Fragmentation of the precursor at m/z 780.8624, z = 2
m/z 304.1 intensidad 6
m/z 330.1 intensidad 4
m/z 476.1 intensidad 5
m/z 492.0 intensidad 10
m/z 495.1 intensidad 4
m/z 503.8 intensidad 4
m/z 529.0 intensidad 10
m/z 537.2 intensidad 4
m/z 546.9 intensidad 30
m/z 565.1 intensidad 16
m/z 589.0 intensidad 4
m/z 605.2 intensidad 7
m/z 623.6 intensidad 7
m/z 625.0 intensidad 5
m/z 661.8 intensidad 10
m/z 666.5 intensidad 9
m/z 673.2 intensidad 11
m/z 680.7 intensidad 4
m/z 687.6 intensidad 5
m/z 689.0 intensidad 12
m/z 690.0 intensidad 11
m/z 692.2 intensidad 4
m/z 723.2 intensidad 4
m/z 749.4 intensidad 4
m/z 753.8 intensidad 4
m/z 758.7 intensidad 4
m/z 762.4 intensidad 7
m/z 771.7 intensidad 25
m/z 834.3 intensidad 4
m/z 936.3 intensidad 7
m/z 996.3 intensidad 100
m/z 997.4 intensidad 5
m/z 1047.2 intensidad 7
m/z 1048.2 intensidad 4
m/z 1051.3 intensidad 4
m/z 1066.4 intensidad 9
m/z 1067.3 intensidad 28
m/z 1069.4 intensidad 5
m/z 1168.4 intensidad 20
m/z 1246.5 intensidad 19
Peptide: YGTATAPMYLGMER - 90%
Molecular formula: C68H105N17O21S2 | Theoretical neutral mass: 1559.7112 Da | Bond coverage: 5 of 13 | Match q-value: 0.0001 | Stretches of unproven order: Y1-A4, P7-Y9, G11-R14
Ion assignments: y_4 492.0, y_5 605.2, y_8 996.3, y_9 1067.3, y_10 1168.4, b_6 565.1, b_10 1069.4, y_12-18^2+ 661.8, b_5-18 476.1, b_6-18 546.9, b_10-18 1051.3, a_6 537.2, parent-18^2+ 771.7, y_8 isotope 997.4

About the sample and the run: Cleavage enzyme: trypsin. Acquisition: CID on Orbitrap Fusion Lumos. Fragment m/z values are accurate only to about 0.5.